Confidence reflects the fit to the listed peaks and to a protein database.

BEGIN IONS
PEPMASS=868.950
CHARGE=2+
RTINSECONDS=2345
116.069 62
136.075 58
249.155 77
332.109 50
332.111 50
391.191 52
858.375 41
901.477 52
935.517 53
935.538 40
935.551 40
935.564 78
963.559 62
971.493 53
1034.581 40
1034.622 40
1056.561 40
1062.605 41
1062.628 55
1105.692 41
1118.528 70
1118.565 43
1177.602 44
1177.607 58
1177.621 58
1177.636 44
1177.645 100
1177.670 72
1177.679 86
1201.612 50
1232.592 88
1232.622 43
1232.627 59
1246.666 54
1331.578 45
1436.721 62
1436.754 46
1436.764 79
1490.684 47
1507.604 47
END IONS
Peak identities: 116.069 [y1]; 391.191 [b3]; 963.559 [b8]; 1062.605 [b9]; 1177.636 [b10]; 1246.666 [b11-H2O]; 1490.684 [b13-H2O]; 249.155 [a2]; 935.538 [a8]; 1034.622 [a9]; 332.109 [internal-DSE]; 136.075 [imm(Y)]
Sequence: YLNFIRGVVDSEDLP - good, 90%
Elemental formula: C79H121N19O25 | Theoretical neutral mass: 1735.8781 Da | Share of listed intensity explained: 28% | Bonds covered: 5 of 14 | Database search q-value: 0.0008 | Residues the ladder does not order: Y1-N3, F4-V8, S11-L14

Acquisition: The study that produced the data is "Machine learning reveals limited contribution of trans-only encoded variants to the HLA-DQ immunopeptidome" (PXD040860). Sample from Homo sapiens. Sample details: run type: fraction series; strain: IHW09063; material: HLA-homozygous B lymphoblastoid cells; medium: RPMI with 15% fetal bovine serum and sodium pyruvate; extract: HLA-DQ-bound peptides (SPVL3 antibody affinity eluate); fraction: RP-HPLC fraction 25. No protease step here; the peptides were measured undigested. Measurements were performed with TripleTOF 5600 as the instrument.